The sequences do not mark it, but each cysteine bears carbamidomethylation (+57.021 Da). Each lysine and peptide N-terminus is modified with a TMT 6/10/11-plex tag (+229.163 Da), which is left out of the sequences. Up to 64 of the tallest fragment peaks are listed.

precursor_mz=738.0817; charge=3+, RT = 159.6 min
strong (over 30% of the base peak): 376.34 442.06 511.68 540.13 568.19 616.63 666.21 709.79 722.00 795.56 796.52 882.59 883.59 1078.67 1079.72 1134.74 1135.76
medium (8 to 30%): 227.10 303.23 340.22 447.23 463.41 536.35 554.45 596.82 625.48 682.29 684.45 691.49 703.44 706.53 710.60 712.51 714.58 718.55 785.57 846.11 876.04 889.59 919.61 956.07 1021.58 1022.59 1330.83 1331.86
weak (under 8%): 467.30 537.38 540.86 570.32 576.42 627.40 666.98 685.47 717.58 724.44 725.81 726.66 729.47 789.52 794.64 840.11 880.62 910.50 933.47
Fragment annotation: y3 at 303.23, y10²⁺ at 442.06, y12²⁺ at 540.13, y6 at 570.32, y13²⁺ at 596.82, b11²⁺ at 616.63, a5 at 625.48, y7 at 627.40, b12²⁺ at 666.21, y8 at 684.45, y8 iso1 at 685.47, b6-H2O at 706.53, y15²⁺ at 709.79, b13²⁺ at 714.58, b6 at 724.44, y9 at 785.57, b7 at 795.56, b7 iso1 at 796.52, y10 at 882.59, b9 at 1021.58, y12 at 1078.67, b10 at 1134.74, b12 at 1330.83
ID: GIVN(-nh3)GAAPELPVPTGGPAVGAR [more likely than not, 65%]

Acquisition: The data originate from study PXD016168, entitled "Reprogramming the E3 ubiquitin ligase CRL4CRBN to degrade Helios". The sample analysed here came from Homo sapiens. Digest: trypsin. Mass spectrometer: Orbitrap Fusion Lumos. Fragmentation method: CID. Fragments were measured at unit resolution, so match them within 0.5 m/z.